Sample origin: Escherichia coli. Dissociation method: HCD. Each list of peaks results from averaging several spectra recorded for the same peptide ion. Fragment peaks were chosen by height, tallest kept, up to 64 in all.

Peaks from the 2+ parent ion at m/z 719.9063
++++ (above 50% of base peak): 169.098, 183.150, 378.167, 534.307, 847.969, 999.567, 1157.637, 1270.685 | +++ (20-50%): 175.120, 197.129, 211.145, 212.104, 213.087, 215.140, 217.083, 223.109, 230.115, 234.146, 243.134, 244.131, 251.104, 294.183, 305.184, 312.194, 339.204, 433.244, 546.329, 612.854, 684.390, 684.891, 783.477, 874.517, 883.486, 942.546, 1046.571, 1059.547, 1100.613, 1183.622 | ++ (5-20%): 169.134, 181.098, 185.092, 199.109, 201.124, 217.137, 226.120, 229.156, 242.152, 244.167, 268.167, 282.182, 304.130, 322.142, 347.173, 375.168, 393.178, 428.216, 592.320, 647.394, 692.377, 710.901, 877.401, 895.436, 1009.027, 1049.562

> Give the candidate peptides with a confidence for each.
APIGTGPWILQASK - high

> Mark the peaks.
  169.098 b2
  234.146 y2
  268.167 int PIG
  282.182 b3
  305.184 y3
  339.204 b4
  433.244 y4
  546.329 y5
  684.390 y13^2
  684.891 y13^2 M+1
  710.901 p-18^2
  942.546 y8
  999.567 y9
  1100.613 y10
  1157.637 y11

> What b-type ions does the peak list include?
b2, b3 and b4.

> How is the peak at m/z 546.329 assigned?
That peak, m/z 546.329, is y5: the last 5 residues (LQASK), charge 1+.

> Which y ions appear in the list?
y2, y3, y4, y5, y8, y9, y10, y11 and y13.